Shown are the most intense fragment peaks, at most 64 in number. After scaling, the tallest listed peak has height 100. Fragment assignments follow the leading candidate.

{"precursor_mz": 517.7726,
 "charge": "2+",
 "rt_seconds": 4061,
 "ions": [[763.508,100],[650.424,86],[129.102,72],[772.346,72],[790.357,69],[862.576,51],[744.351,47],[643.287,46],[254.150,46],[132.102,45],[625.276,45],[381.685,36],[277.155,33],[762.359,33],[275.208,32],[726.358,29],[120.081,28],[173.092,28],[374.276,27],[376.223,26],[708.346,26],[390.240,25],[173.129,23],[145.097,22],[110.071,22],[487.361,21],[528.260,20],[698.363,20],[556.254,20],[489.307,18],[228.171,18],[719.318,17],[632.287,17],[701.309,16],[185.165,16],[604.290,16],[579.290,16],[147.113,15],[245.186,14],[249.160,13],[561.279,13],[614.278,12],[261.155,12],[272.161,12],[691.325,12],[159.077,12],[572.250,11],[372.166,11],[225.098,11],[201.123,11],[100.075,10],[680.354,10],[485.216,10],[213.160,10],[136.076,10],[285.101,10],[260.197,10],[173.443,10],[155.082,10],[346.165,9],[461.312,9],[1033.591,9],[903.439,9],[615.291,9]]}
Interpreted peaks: 132.10 [y1]; 245.19 [y2]; 159.08 [b2]; 272.16 [b3]; 556.25 [b5]; 643.29 [b6]; 790.36 [b7]; 903.44 [b8]; 254.15 [b3-H2O]; 579.29 [b6-CH4SO]; 625.28 [b6-H2O]; 726.36 [b7-CH4SO]; 772.35 [b7-H2O]; 528.26 [a5]; 615.29 [a6]; 762.36 [a7]; 372.17 [internal-HSF]; 485.22 [internal-SLM(+15.99)H]; 110.07 [imm. H]; 120.08 [imm. F]
Proposed peptide: ASLM(+15.99)HSFIL (0.99)
Chemical formula: C47H75N11O13S; Calculated monoisotopic mass: 1033.5267 Da; Intensity explained: 36%; Source protein: Dynein light chain roadblock-type 1 (DYNLRB1, Q9NP97); Order taken from the database: A1-S2, M4-H5
Probable co-eluting peptide: ATVLYIVKK (2+), giving 147.11 [y1]; 173.09 [b2]; 275.21 [y2]; 374.28 [y3]; 487.36 [y4]; 650.42 [y5]; 763.51 [y6]; 862.58 [y7]

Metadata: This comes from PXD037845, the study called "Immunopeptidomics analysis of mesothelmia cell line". The sample material stems from Homo sapiens. Was there a digestion step? No, the peptides were measured without protease treatment. Measured on Orbitrap Fusion.